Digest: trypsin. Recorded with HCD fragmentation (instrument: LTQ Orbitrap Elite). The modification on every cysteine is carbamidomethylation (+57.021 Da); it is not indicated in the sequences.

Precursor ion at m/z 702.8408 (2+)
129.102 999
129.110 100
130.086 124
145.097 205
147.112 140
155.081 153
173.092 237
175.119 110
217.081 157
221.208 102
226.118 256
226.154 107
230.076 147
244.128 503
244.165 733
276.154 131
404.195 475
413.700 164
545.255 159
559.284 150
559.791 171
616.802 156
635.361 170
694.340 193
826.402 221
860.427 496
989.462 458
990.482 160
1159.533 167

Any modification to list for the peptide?
No reportable modification.

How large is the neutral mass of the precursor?
Computed: 1403.667 Da. Method: (m/z − 1.00728) × 2.

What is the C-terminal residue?
Lysine, i.e. K.

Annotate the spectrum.
* 147.112 = y1
* 244.165 = y2
* 404.195 = y3
* 860.427 = y7
* 989.462 = y8
* 559.284 = y9²⁺
* 616.802 = y10²⁺
* 173.092 = b2
* 545.255 = b5
* 129.102 = y1-H2O
* 130.086 = y1-NH3
* 226.154 = y2-H2O
* 155.081 = b2-H2O
* 145.097 = a2
* 244.128 = int DK

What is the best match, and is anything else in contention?
1) TADKENTLQCPK - 0.99

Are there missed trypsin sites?
1, located after K4.

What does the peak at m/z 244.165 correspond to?
For m/z 244.165, the assignment is y2: the last 2 residues (PK), charge 1+.

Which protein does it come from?
Isoform 3 of Ligand-dependent corepressor (LCOR, Q96JN0-3), residues 363 to 374.

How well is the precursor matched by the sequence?
theoretical_mz=702.8430; error=-3.2 ppm.